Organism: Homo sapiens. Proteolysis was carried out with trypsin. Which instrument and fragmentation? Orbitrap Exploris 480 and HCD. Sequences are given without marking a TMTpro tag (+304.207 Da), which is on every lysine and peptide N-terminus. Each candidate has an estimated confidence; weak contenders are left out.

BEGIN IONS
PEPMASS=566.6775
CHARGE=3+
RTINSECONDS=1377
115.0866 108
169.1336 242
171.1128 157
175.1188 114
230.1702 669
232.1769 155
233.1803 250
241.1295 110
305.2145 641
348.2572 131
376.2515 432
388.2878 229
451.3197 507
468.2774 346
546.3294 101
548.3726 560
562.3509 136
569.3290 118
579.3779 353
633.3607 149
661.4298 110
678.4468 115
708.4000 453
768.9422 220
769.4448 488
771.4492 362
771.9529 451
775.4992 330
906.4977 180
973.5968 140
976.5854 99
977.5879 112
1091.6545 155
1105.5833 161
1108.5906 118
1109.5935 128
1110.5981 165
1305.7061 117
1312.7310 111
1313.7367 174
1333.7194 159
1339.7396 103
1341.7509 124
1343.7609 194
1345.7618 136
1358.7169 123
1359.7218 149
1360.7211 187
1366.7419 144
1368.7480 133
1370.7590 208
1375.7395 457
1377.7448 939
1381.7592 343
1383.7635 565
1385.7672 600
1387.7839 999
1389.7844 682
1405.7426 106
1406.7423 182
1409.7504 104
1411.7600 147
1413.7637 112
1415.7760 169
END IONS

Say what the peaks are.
{"451.3197": "y1", "579.3779": "y2", "678.4468": "y3", "775.4992": "y4", "973.5968": "y6", "468.2774": "b1", "569.3290": "b2", "562.3509": "y2-NH3", "708.4000": "b3-NH3", "906.4977": "b5-NH3", "305.2145": "tag ion"}

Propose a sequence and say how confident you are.
YTRPTPVQK, 99%

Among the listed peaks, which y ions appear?
y1, y2, y3, y4 and y6.

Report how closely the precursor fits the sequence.
Error in ppm: -0.9 (calculated m/z 566.6780).